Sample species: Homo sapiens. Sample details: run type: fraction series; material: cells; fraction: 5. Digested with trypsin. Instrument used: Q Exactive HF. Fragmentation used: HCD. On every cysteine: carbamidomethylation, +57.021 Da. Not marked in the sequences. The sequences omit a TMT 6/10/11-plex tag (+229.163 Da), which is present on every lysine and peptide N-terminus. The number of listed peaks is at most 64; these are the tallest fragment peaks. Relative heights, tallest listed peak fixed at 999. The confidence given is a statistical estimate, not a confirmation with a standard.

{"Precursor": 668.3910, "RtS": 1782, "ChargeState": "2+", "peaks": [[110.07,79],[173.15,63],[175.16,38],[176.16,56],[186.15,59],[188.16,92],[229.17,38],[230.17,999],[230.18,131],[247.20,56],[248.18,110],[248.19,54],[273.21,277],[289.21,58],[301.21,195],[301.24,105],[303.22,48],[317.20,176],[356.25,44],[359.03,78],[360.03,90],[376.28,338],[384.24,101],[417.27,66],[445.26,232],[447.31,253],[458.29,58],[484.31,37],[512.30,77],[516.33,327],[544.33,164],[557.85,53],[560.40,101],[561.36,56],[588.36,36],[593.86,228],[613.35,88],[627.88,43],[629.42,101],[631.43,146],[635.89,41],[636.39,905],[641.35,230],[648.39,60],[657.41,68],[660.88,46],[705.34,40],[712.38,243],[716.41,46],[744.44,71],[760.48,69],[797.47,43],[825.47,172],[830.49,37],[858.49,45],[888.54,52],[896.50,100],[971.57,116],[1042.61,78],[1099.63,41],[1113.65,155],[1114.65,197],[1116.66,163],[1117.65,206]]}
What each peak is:
- 230.17: cleaved tag
- 273.21: a1+
- 301.21: b1+
- 376.28: y1+
- 384.24: b2-CH4SO+
- 447.31: y2+
- 512.30: b3-CH4SO+
- 560.40: y3+
- 631.43: y4+
- 636.39: parent-CH4SO++
- 641.35: b4-CH4SO+
- 705.34: b4+
- 712.38: b5-CH4SO+
- 760.48: y5+
- 825.47: b6-CH4SO+
- 888.54: y6+
- 896.50: b7-CH4SO+
- 971.57: y7-CH4SO+
Top candidate: AM(ox)QEALAK [0.99]
Mods: oxidation on M2
Matched intensity: 51%
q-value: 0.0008
Protein: Eukaryotic translation initiation factor 5B (EIF5B, O60841)
Position in protein: 343-350